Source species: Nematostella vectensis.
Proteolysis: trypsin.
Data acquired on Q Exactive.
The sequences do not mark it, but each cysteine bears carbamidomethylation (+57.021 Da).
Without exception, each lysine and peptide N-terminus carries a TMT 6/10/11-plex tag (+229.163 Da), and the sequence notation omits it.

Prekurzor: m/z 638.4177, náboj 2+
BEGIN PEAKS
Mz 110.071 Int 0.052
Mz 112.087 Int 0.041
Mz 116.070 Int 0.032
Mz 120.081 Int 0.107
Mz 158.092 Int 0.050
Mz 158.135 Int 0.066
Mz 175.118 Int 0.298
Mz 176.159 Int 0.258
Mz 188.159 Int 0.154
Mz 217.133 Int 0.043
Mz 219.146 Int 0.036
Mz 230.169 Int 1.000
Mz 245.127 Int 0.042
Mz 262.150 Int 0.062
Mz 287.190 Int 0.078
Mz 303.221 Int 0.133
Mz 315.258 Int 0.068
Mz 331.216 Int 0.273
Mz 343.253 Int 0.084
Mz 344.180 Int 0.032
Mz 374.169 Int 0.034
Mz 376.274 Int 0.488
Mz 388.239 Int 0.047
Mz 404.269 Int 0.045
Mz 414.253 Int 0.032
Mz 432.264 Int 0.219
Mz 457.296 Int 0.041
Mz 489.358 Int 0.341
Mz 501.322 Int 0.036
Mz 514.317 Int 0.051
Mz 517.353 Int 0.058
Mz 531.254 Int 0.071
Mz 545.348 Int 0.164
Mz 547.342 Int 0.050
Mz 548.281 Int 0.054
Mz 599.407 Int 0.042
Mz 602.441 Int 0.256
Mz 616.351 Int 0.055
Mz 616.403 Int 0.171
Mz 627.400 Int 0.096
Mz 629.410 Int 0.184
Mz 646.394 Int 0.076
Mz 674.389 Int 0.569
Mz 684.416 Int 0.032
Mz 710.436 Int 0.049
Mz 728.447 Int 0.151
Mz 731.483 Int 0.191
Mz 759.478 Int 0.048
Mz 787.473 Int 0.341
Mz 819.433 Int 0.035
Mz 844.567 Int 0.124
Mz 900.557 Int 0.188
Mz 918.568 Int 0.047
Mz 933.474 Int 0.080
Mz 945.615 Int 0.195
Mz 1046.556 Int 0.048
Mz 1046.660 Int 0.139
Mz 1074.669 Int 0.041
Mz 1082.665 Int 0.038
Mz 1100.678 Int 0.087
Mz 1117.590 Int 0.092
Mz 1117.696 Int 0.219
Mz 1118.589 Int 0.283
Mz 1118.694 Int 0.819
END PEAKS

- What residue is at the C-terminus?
  Lysine, i.e. K.

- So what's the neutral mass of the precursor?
  Computed: 1274.821 Da. Method: (m/z − 1.00728) × 2.

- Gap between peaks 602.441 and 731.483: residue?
  A difference of 129.042 is observed; it matches glutamate (E), residue mass 129.043.

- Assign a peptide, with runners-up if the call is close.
  TTLEILK - confident

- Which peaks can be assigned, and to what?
  * 230.169 = cleaved tag
* 303.221 = a1
* 331.216 = b1
* 344.180 = internal TLE
* 376.274 = y1
* 404.269 = a2
* 414.253 = b2-H2O
* 432.264 = b2
* 489.358 = y2
* 517.353 = a3
* 545.348 = b3
* 602.441 = y3
* 629.410 = prec-H2O 2+
* 646.394 = a4
* 674.389 = b4
* 731.483 = y4
* 759.478 = a5
* 787.473 = b5
* 844.567 = y5
* 900.557 = b6
* 945.615 = y6

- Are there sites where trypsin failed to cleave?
  Count: 0.

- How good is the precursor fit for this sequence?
  Expected m/z 638.4180; deviation -0.5 ppm.

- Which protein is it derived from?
  Prolyl 4-hydroxylase alpha subunit Fe(2+) 2OG dioxygenase domain-containing protein (NEMVEDRAFT_v1g240746, A7RUA0), residues 80 to 86.